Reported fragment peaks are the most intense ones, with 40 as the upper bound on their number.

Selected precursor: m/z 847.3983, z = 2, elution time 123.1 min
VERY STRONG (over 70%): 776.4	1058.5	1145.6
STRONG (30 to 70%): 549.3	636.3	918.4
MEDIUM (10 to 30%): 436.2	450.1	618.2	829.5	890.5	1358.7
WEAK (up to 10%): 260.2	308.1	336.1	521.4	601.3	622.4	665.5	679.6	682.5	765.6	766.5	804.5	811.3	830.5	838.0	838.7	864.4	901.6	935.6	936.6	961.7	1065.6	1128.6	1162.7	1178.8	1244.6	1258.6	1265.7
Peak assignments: 436.2 = y3, 622.4 = y4, 776.4 = y6, 890.5 = y7, 1058.5 = y9, 1145.6 = y10, 1244.6 = y11, 1358.7 = y12, 336.1 = b2, 450.1 = b3, 549.3 = b4, 636.3 = b5, 804.5 = b7, 918.4 = b8, 1258.6 = b11, 1128.6 = y10-NH3, 618.2 = b5-H2O, 901.6 = b8-NH3, 308.1 = a2, 521.4 = a4
Best hit: (+57.02)-FMNVSPANPGWFNR, 0.70
Observed mass: 1692.782 Da

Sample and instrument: Sampled organism(s): Bacillus subtilis subsp. subtilis str. 168. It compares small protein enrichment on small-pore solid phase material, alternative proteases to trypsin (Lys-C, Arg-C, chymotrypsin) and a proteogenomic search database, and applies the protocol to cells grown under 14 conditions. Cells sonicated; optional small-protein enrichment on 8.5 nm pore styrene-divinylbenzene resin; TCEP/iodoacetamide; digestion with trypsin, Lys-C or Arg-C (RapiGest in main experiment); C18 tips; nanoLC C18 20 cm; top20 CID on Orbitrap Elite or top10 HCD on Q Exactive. Experimental condition: strain: 168 trp+; material: cells; extract: trypsin digest; method: LTQ Orbitrap Elite, CID. Proteins were subjected to digestion with trypsin. Fragmentation was carried out by CID. Low-resolution MS/MS; allow 0.5 m/z on fragment masses.